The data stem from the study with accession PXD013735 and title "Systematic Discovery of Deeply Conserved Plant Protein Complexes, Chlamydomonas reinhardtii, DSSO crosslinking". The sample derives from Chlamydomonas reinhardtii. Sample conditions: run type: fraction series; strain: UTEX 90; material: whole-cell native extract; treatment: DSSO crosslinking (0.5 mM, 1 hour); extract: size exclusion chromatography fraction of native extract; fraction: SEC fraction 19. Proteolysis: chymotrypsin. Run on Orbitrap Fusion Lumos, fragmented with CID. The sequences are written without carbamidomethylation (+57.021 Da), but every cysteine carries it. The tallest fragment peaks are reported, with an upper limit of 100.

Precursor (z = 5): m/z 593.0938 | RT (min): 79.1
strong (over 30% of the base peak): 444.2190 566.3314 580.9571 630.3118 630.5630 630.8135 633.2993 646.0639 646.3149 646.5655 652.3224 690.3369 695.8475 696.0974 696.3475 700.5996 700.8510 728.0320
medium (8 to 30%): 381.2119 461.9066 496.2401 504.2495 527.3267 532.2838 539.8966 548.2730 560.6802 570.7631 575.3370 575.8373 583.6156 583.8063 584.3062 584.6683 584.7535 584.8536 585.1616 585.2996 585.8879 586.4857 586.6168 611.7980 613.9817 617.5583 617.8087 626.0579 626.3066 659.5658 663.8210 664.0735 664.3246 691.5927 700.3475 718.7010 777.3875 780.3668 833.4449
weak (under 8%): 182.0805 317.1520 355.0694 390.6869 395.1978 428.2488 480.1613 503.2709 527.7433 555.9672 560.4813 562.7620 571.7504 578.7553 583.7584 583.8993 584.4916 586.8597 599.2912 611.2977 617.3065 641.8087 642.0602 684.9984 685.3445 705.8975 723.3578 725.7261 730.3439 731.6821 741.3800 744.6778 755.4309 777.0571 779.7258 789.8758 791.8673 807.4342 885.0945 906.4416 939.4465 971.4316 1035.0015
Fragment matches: y1+ +Y (182.0805), y3+ +AK (381.2119), y4+ +D (496.2401), y5+ +H (633.2993), y5++ (317.1520), y6+ +F (780.3668), y6++ (390.6869), y8++ +NL (504.2495), y10++ +VD (611.2977), y13++ +LED (789.8758), b4+ (444.2190), b13+++ (461.9066), b16+++ +LED (580.9571), b17+++ +V (613.9817), b18+++ +D (652.3224), b19++ +N (1035.0015), b19+++ (690.3369), b20+++ +L (728.0320), b21+++ +F (777.0571), b21+++ M+1 (777.3875)
Leading candidate: ARTN[Deamidated]GRDAIVRGDLEDVDNLFHDAKY
Assignment confidence: 80%
Observed mass: 2960.433 Da